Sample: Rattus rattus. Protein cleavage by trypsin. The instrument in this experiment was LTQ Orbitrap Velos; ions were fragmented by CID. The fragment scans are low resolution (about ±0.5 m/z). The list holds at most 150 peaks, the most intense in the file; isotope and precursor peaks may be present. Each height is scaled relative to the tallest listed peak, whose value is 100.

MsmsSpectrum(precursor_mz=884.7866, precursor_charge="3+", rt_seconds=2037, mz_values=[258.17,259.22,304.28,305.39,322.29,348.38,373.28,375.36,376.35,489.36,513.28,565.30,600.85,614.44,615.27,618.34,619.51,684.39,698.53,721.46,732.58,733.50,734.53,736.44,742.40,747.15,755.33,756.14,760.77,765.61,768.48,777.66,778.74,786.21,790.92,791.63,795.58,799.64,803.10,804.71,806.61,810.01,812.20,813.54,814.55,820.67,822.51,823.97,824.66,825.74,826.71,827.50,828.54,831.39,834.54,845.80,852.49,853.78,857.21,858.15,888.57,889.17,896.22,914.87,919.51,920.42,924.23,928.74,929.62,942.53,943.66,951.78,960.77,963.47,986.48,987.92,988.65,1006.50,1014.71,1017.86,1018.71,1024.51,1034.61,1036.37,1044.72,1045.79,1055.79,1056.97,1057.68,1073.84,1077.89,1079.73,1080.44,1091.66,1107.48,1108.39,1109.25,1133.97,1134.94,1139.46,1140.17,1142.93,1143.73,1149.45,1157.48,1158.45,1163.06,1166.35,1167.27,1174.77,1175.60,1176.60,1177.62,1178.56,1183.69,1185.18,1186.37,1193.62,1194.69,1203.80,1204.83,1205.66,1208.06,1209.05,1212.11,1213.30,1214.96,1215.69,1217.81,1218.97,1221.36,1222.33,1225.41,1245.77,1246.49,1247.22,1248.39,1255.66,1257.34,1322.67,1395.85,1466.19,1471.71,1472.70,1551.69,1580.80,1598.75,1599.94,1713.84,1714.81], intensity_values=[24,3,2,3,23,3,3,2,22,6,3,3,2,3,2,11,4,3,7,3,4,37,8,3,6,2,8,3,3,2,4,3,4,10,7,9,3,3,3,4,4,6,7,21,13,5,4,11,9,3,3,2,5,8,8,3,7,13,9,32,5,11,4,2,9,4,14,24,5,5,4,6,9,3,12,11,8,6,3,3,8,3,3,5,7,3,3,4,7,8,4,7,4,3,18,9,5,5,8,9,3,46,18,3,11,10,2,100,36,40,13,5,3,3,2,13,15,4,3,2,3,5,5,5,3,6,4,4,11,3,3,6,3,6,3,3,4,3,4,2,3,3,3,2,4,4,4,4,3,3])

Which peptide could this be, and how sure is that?
[iTRAQ8plex]-ALEDETK[iTRAQ8plex]NHEAQIQDM[Oxidation]R
Assignment confidence: very high, 99%
Alternative assignments: n/a

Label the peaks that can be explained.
{"304.28": "y2-H2O+", "322.29": "y2+", "348.38": "a1+", "376.35": "b1+", "489.36": "b2+", "565.30": "y4+", "618.34": "b3+", "619.51": "b3+ isotope", "733.50": "b4+", "734.53": "b4+ isotope", "755.33": "b8++", "823.97": "b9++", "834.54": "a5+", "888.57": "b10++", "924.23": "b11++", "960.77": "y13++", "987.92": "b12++", "1006.50": "y8+", "1139.46": "y16++", "1166.35": "b15++", "1395.85": "b7+"}

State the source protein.
Myosin-10 (Myh10, Q9JLT0, Rattus norvegicus), residues 1182 to 1198.

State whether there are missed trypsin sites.
Total missed: 1 (after K7).